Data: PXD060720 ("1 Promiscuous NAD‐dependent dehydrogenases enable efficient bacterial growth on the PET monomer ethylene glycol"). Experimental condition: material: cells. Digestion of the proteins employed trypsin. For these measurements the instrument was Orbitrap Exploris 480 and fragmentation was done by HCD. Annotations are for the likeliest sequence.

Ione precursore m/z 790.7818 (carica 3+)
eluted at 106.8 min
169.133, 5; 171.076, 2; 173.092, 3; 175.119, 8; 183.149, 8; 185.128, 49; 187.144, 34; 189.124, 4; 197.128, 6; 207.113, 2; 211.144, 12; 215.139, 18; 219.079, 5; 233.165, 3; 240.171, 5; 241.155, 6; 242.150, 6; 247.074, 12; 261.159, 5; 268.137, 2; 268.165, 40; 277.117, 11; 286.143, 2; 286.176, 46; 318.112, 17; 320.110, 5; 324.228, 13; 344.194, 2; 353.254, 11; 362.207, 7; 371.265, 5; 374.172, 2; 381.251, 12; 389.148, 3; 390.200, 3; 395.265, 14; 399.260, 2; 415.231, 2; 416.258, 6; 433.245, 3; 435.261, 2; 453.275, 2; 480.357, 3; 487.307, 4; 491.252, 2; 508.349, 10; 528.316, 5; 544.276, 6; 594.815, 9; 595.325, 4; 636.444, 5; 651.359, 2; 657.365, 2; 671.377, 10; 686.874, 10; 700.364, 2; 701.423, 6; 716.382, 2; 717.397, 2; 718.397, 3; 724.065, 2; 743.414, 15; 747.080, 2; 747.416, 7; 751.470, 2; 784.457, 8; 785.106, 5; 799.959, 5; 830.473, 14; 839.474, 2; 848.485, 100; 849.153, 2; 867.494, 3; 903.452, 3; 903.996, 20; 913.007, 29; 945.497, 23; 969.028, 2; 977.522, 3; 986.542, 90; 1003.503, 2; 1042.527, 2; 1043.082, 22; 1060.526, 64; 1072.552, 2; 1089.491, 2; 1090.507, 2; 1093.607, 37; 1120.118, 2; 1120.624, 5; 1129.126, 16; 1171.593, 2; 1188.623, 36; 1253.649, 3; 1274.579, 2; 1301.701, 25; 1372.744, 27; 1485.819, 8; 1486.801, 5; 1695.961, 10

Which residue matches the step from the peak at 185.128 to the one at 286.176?
A difference of 101.048 is observed; it matches threonine (T), residue mass 101.048.

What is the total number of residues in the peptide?
Number of residues: 22.

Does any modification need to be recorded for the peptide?
Yes, modified as follows: deamidation on N13.

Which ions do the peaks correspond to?
173.09 [internal AT] | 175.12 [y1+] | 183.15 [internal PL-CO] | 185.13 [b2+] | 187.14 [internal TL-CO] | 197.13 [internal TL-H2O] | 211.14 [internal PL] | 215.14 [internal TL] | 233.17 [internal LF-CO] | 242.15 [internal LAG] | 261.16 [internal LF] | 268.17 [b3-H2O+] | 277.12 [internal FE] | 286.18 [b3+] | 324.23 [internal PLL] | 344.19 [internal TLF-H2O] | 362.21 [internal TLF] | 371.27 [a4+] | 374.17 [internal FEP] | 381.25 [b4-H2O+] | 390.20 [internal LFE] | 395.27 [internal PLLA] | 399.26 [b4+] | 416.26 [y4+] | 433.25 [internal ATLF] | 491.25 [internal TLFE] | 508.35 [internal PLLAL] | 528.32 [b5-H2O+] | 594.82 [y11++] | 636.44 [internal PLLALK] | 651.36 [y12++] | 657.37 [b6-H2O+] | 686.87 [y13++] | 701.42 [y7+] | 743.41 [y14++] | 785.11 [precursor-NH3+++] | 799.96 [y15++] | 830.47 [y8+] | 839.47 [y16-H2O++] | 848.49 [y16++] | 867.49 [b8-H2O+] | 904.00 [y17-H2O++] | 913.01 [y17++] | 945.50 [y9+] | 969.03 [b18-H2O++] | 986.54 [y18++] | 1043.08 [y19++] | 1060.53 [y10+] | 1093.61 [y20++] | 1120.12 [y21-H2O++] | 1129.13 [y21++] | 1171.59 [y11-NH3+] | 1188.62 [y11+] | 1301.70 [y12+] | 1372.74 [y13+] | 1485.82 [y14+] | 1695.96 [y16+]

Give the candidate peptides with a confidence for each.
IATLFEPLLALKN[+0.9840]DETLAGLAR 99%

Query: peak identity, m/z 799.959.
At m/z 799.959 the ion is y15++, which denotes the last 15 residues (LLALKNDETLAGLAR), charge 2+.

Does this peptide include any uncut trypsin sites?
1 missed, following K12.